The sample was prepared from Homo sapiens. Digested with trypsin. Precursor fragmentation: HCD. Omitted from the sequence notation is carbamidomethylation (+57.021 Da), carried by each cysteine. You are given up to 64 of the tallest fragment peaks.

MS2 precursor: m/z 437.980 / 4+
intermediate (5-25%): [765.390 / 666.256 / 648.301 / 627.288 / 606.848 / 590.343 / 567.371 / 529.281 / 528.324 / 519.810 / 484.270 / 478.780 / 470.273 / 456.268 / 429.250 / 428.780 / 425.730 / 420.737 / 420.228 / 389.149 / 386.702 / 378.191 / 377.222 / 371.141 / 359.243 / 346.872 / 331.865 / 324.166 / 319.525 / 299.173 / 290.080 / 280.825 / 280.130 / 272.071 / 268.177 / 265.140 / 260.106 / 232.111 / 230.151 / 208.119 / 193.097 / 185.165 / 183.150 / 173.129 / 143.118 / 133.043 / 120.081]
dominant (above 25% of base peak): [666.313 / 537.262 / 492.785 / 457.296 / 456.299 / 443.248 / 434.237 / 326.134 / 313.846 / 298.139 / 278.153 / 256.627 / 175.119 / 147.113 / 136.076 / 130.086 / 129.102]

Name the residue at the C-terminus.
K (lysine).

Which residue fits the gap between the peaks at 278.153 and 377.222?
The distance between the peaks is 99.069, which fits the residue mass of valine (V), 99.068.

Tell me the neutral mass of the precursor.
By the relation M = (m/z − 1.00728) × 4, M is 1747.891 Da.

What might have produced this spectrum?
KREDDKLVVECVMK
Probability: 99%

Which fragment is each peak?
129.102 -> y1-18 | 130.086 -> y1-17 | 133.043 -> C(cam) immonium | 147.113 -> y1 | 256.627 -> b4-17^2+ | 265.140 -> b4^2+ | 268.177 -> b2-17 | 278.153 -> y2 | 371.141 -> int VEC-18 | 377.222 -> y3 | 378.191 -> b6-17^2+ | 386.702 -> b6^2+ | 389.149 -> int VEC | 434.237 -> b7-18^2+ | 443.248 -> b7^2+ | 484.270 -> b8-17^2+ | 492.785 -> b8^2+ | 529.281 -> b4 | 537.262 -> y4

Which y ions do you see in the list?
y1, y2, y3 and y4.